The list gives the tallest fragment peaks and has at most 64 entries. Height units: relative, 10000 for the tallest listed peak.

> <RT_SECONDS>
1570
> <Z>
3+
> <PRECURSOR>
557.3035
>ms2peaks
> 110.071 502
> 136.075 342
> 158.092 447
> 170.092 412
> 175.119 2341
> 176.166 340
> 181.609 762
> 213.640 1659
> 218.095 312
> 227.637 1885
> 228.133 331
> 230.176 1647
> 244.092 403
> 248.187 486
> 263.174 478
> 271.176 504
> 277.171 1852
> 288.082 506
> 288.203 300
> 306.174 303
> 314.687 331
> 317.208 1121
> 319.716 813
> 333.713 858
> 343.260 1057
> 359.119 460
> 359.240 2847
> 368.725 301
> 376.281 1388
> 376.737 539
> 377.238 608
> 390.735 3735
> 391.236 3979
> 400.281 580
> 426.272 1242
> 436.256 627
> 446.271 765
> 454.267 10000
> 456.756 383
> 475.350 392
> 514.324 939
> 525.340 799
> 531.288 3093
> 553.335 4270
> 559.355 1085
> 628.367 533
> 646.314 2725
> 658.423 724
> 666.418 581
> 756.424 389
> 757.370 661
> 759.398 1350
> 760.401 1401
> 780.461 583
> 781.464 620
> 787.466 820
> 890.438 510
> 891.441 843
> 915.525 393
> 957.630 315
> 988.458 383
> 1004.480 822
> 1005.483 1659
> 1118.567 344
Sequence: [+229.1629]-SHVINMLDGDALR, probability 0.99
Modified residues: a TMT 6/10/11-plex tag on the N-terminus
Chemical formula: C68[13C]4H121N20[15N]O22S
Calculated mass: 1668.8820 Da
Precursor mass error: +4.0 ppm
Explained intensity: 61%
Backbone bonds with an ion: 11 of 12
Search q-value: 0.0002
From protein: Formate-dependent phosphoribosylglycinamide formyltransferase (purT, Q8XCJ9)
Residues: 56-68
Protein's organism: Escherichia coli
Neutral mass: 1668.889 Da
Ions assigned: 175.119 y1 +R | 288.203 y2 +L | 359.240 y3 +A | 531.288 y5 +GD | 646.314 y6 +D | 759.398 y7 +L | 890.438 y8 +M | 1004.480 y9 +N | 317.208 b1 +[+229.1629]-S | 454.267 b2 +H | 227.637 b2++ | 553.335 b3 +V | 277.171 b3++ | 666.418 b4 +I | 333.713 b4++ | 780.461 b5 +N | 390.735 b5++ | 158.092 y1-NH3 | 271.176 y2-NH3 | 436.256 b2-H2O | 426.272 a2 | 525.340 a3 | 228.133 internal IN | 244.092 internal GDA | 288.082 internal DGD | 359.119 internal DGDA | 110.071 imm H

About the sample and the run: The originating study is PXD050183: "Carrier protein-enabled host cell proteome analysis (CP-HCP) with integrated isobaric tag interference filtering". The sample under study is from Escherichia coli. Experimental condition: strain: DH5-alpha; material: cell lysate digest; medium: LB broth. The peptides result from digestion with trypsin. Instrument and fragmentation method: Orbitrap Fusion, HCD.